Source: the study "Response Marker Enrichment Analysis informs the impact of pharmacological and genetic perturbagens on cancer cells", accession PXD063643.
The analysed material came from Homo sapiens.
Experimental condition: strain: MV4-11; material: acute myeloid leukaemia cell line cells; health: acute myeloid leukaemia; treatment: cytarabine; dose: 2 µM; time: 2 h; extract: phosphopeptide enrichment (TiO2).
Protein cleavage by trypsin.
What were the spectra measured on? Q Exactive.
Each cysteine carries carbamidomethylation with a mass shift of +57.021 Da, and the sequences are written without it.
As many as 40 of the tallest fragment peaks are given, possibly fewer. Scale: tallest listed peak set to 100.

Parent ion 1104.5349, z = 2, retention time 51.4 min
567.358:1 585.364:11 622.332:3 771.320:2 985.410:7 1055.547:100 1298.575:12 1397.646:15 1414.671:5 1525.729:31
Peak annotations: prec-H3PO4²⁺ = 1055.55, b10 = 1298.58, b11 = 1397.65
Rank 1: LTRS[+79.9663]LPCQVYVNHGENLK (speculative, 30%); LT[+79.9663]RSLPCQVYVNHGENLK (speculative, 15%); LTRSLPCQVY[+79.9663]VNHGENLK (speculative, 15%)
Neutral mass: 2207.055 Da